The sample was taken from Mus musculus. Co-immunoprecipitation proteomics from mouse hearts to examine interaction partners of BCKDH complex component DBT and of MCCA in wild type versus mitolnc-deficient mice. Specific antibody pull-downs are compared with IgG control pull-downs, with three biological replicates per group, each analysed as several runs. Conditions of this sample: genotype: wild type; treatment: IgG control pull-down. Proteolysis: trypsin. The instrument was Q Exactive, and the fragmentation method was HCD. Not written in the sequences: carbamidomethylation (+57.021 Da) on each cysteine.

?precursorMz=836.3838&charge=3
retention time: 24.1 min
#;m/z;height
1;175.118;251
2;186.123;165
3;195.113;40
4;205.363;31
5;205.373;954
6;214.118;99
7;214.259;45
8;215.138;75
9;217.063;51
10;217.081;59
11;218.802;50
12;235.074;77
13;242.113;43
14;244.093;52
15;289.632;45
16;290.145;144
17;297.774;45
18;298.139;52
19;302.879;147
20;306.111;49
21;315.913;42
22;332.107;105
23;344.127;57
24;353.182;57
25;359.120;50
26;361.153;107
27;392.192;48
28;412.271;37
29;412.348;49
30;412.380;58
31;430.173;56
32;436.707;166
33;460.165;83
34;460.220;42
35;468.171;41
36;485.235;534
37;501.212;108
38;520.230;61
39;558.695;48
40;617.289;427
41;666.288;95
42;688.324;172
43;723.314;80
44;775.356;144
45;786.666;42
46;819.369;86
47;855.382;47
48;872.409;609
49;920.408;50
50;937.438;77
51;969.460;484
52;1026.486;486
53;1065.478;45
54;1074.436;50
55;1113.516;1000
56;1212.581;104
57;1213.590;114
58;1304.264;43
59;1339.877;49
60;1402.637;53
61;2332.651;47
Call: NVM[+15.9949]SAFGLTDDQVSGPPSAPTEDR (0.99)
Mods: oxidation on M3
Elemental formula: C104H163N29O41S
Theoretical neutral mass: 2506.1282 Da
Precursor error: +0.5 ppm
From protein: TFG protein (Tfg, Q9Z1A1)
Protein's organism: Mus musculus
Measured neutral mass: 2506.130 Da
Stretches of unproven order: N1-V2, S4-F6, L8-T9, D10-Q12, T21-E22
Ions assigned:
ion	m/z
y1	175.118
y2	290.145
y4	520.230
y5	617.289
y6	688.324
y7	775.356
y8	872.409
y8 2+	436.707
y9	969.460
y9 2+	485.235
y10	1026.486
y11	1113.516
y12	1212.581
b2	214.118
b3	361.153
b6	666.288
b7	723.314
b9	937.438
y8-NH3	855.382
y21-NH3 2+	1065.478
b3-NH3	344.127
b4-H2O	430.173
b5-H2O	501.212
b8-NH3	819.369
b9-NH3	920.408
a2	186.123
internal PP	195.113
internal LT	215.138
internal M[+15.9949]S-H2O	217.063
internal TD	217.081
internal M[+15.9949]S	235.074
internal SGP	242.113
internal DQ	244.093
internal M[+15.9949]SA	306.111
internal TDD	332.107
internal PPSA	353.182
internal DDQ	359.120
internal TDDQ	460.165
y12 13C	1213.590